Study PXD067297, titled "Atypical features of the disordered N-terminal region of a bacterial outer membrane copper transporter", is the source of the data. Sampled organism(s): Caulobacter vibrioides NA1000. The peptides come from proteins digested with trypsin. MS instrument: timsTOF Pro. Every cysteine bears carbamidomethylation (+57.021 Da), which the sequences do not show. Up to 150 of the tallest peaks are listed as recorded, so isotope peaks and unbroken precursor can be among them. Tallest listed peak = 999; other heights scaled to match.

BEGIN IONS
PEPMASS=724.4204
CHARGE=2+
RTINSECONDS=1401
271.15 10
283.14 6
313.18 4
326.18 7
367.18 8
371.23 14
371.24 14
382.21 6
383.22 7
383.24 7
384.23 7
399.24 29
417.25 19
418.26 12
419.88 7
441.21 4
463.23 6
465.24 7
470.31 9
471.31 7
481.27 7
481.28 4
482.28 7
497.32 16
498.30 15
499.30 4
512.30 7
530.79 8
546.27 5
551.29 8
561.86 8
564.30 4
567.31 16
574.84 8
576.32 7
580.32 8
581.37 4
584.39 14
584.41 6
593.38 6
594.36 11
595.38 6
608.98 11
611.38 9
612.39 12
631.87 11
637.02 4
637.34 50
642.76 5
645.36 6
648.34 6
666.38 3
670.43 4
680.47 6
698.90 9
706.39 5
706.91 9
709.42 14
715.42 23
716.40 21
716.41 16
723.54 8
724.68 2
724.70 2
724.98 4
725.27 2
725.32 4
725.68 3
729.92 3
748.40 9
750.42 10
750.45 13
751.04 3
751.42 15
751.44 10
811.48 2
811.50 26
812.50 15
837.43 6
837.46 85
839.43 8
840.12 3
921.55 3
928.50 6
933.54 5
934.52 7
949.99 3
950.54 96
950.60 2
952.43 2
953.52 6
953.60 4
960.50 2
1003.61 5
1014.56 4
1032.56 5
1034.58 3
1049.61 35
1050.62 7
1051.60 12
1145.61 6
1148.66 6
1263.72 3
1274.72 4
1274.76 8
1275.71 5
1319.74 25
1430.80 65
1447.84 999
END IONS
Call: KGNVVLSLGYNKR [high]
Calculated mass: 1446.8307 Da; Precursor mass error: -3.1 ppm; Bond coverage: 11 of 12; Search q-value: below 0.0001; From protein: TonB-dependent receptor (CCNA_02910, A0A0H3CBS1); Protein positions: 206-218; Organism: Caulobacter vibrioides; Precursor neutral mass: 1446.826 Da; Residues the ladder does not order: K12-R13
Annotation: 1447.84 is prec | 950.54 is y8 | 837.46 is y7 | 637.34 is y5 | 1049.61 is y9 | 399.24 is b4 | 811.50 is b8 | 1319.74 is y12 | 715.42 is prec-H2O²⁺ | 417.25 is y3 | 812.50 is b8 iso1 | 498.30 is b5 | 371.24 is a4 | 594.36 is b6-NH3 | 631.87 is y11²⁺ | 750.42 is y6 | 470.31 is a5 | 611.38 is b6 | 580.32 is y4 | 574.84 is y10²⁺ | 1050.62 is y9 iso1 | 382.21 is b4-NH3 | 463.23 is internal-GYNK | 1145.61 is b11 | 283.14 is b3-NH3 | 1148.66 is y10 | 593.38 is b6-H2O | 481.28 is b5-NH3 | 1014.56 is b10-NH3 | 499.30 is b5 iso1